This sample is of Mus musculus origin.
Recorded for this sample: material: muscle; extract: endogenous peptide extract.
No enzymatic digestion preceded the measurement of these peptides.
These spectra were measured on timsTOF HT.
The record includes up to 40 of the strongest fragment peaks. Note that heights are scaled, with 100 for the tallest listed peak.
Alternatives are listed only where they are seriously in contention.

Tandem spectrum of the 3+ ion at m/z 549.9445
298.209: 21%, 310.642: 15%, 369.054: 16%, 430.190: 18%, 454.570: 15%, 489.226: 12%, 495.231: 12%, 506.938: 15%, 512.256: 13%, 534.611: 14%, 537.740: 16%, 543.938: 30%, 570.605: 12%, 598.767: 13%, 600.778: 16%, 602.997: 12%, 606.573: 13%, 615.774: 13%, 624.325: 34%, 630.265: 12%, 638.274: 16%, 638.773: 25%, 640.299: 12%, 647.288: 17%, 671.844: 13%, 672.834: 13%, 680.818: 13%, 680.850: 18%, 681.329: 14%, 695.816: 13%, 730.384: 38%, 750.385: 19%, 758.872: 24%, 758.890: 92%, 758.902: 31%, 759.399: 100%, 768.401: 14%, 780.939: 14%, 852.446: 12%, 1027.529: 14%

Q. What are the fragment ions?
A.
* 852.446 = y(7)
* 680.850 = y(11) 2+
* 730.384 = y(12) 2+
* 758.890 = y(13) 2+
* 537.740 = b(9) 2+
* 638.274 = b(11) 2+
* 758.872 = b(13) 2+
* 671.844 = y(11)-H2O 2+
* 750.385 = y(13)-NH3 2+
* 543.938 = prec-H2O 3+
* 759.399 = y(13) 2+ M+1

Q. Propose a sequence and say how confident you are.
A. MGVNHEKYDNSLKI
Confidence: 99%

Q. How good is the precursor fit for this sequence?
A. Calculated m/z 549.9435 implies an error of +1.8 ppm.

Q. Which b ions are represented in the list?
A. b9, b11 and b13.

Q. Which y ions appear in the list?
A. y7, y11, y12 and y13.

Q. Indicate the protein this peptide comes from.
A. Glyceraldehyde-3-phosphate dehydrogenase (Gapdh, P16858), residues 131 to 144 (not unique: other genes encoding it, 3).